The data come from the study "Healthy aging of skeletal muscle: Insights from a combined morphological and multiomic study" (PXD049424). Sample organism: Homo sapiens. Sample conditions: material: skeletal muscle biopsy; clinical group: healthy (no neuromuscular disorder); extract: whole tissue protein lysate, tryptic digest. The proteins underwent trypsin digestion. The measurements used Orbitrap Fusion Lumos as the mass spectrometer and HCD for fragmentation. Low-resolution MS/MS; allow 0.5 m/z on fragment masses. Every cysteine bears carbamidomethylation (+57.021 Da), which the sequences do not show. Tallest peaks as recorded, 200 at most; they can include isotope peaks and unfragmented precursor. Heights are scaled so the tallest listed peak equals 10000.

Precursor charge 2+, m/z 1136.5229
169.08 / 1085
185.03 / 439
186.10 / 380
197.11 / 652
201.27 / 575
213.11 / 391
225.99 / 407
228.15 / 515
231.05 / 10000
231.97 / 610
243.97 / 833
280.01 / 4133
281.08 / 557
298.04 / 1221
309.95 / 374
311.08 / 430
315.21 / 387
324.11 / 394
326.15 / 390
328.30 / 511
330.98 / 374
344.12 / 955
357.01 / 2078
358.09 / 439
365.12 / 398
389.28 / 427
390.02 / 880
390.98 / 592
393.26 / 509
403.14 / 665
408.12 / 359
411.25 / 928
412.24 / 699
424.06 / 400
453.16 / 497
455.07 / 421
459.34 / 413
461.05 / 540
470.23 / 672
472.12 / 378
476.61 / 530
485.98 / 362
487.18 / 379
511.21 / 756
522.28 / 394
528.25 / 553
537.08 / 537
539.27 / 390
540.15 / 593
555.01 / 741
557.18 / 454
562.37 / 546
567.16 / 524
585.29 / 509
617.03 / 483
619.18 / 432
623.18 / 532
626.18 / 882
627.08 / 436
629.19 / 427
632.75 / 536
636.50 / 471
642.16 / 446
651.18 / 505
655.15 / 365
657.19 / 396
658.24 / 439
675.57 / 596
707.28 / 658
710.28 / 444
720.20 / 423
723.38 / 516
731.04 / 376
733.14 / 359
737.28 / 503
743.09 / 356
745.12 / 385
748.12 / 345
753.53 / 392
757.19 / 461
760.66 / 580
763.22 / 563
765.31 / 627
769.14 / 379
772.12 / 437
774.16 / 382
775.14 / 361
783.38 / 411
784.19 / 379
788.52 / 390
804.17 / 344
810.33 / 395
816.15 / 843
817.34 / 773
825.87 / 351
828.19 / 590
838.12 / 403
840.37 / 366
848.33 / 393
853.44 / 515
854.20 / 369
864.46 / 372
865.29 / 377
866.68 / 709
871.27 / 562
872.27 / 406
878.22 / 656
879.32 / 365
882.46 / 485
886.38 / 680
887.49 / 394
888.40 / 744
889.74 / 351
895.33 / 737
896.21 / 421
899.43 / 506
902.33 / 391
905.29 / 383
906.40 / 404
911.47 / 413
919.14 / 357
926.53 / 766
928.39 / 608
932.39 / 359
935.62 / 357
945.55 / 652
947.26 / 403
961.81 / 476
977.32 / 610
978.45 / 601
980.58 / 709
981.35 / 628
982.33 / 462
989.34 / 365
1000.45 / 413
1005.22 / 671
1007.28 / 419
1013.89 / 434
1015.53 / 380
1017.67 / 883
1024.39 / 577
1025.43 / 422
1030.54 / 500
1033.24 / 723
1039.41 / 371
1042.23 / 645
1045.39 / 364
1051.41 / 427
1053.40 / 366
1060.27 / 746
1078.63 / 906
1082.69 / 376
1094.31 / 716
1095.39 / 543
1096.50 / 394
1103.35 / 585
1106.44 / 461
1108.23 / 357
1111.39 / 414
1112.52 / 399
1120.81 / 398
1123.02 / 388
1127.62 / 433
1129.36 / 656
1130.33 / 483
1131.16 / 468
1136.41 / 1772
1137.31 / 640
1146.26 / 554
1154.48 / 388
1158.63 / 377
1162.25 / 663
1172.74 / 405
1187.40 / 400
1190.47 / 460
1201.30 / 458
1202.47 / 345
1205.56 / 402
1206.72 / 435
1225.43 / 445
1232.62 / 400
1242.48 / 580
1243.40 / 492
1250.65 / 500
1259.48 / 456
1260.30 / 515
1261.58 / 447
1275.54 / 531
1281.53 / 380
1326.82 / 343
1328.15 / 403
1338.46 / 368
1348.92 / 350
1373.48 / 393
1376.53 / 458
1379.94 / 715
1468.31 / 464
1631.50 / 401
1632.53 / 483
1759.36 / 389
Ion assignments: 231.05 (y2), 344.12 (y3), 899.43 (y8), 228.15 (b2), 357.01 (b3), 470.23 (b4), 585.29 (b5), 895.33 (b7), 1024.39 (b8), 1242.48 (b10), 1373.48 (b11), 453.16 (b4-NH3), 1007.28 (b8-NH3), 1078.63 (b9-NH3), 557.18 (a5), 358.09 (b3 13C), 896.21 (b7 13C), 1025.43 (b8 13C), 1243.40 (b10 13C)
Potential peptides:
* LNEIDFYEAFMEEPVTIPD: 99%
PTMs: none
Error: +0.8 ppm
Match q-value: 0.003
Organism: Homo sapiens
Observed mass: 2271.031 Da
Specificity: one end was not made by the enzyme
Stretches of unproven order: L1-N2, F6-Y7, A9-F10, E12-T16, P18-D19